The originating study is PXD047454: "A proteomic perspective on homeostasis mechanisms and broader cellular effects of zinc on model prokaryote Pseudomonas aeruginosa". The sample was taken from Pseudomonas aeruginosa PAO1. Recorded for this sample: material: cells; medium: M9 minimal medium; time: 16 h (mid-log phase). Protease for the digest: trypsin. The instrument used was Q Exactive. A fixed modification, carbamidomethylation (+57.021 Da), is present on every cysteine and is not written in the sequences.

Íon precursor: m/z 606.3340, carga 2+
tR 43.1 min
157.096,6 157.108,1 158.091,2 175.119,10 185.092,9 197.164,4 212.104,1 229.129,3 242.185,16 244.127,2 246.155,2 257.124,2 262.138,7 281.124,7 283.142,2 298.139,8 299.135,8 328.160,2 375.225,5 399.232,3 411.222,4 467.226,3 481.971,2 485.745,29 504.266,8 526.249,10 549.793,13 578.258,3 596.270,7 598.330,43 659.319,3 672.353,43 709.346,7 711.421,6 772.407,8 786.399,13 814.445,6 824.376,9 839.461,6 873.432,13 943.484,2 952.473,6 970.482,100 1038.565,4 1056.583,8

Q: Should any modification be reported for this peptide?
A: None.

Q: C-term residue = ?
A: Lysine, i.e. K.

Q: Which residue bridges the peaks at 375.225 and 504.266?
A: Spacing 129.041 -> glutamate (E), residue mass 129.043.

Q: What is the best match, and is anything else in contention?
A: LKPSNPAELDK
Conf.: 99%

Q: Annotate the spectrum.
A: 157.096 -> internal PS-CO | 185.092 -> internal PS | 212.104 -> internal NP | 242.185 -> b2 | 244.127 -> y2-H2O | 262.138 -> y2 | 281.124 -> internal PSN-H2O | 283.142 -> internal NPA | 298.139 -> internal PAE | 299.135 -> internal PSN | 375.225 -> y3 | 411.222 -> internal PAEL | 467.226 -> internal PSNPA | 485.745 -> y9²⁺ | 504.266 -> y4 | 526.249 -> internal PAELD | 549.793 -> y10²⁺ | 596.270 -> internal PSNPAE | 672.353 -> y6 | 786.399 -> y7 | 873.432 -> y8 | 952.473 -> y9-H2O | 970.482 -> y9
Probable co-eluting peptide: RLEAQLQQAR, charge 2, m/z 606.84; its peaks: 175.119 -> y1 | 246.155 -> y2 | 399.232 -> b3 | 598.330 -> b5 | 1038.565 -> b9 | 1056.583 -> y9